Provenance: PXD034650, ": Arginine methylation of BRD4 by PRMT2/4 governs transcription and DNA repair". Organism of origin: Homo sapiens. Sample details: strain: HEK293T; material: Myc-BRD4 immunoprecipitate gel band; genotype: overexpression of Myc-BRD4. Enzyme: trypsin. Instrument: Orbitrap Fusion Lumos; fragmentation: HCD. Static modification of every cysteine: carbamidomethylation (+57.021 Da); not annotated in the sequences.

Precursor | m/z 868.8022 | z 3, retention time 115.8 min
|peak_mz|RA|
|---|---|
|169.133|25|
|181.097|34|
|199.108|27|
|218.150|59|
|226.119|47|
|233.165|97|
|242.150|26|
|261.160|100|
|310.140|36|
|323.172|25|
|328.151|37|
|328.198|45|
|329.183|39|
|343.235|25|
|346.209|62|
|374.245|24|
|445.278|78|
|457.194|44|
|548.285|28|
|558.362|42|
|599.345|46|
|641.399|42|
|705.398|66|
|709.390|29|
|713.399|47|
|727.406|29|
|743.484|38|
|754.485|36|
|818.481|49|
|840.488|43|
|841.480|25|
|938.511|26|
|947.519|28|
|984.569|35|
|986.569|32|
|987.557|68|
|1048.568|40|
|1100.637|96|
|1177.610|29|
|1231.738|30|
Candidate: LFLQKIN[Deamidated]ELPTEETEIM[Oxidation]IVQAK (80%); else LFLQ[Deamidated]KINELPTEETEIM[Oxidation]IVQAK (15%)
Too few site-determining ions to place the modification firmly.
Protein's organism: Homo sapiens | Precursor neutral mass: 2603.385 Da
Peaks accounted for under the best match: 181.097: int(PT-H2O) | 199.108: int(PT) | 218.150: y2 | 233.165: a2 | 242.150: int(LQ) | 261.160: b2 | 310.140: int(PTE-H2O) | 328.151: int(PTE) | 328.198: y3-H2O | 329.183: y3-NH3 | 346.209: y3 | 374.245: b3 | 445.278: y4 | 457.194: int(PTEE) | 558.362: y5 | 599.345: b10 2+ | 641.399: y6-CH4SO | 705.398: y6 | 743.484: b6 | 754.485: y7-CH4SO | 818.481: y7 | 841.480: b7-NH3 | 947.519: y8 | 984.569: y9-CH4SO | 987.557: b8 | 1048.568: y9 | 1100.637: b9 | 1177.610: y10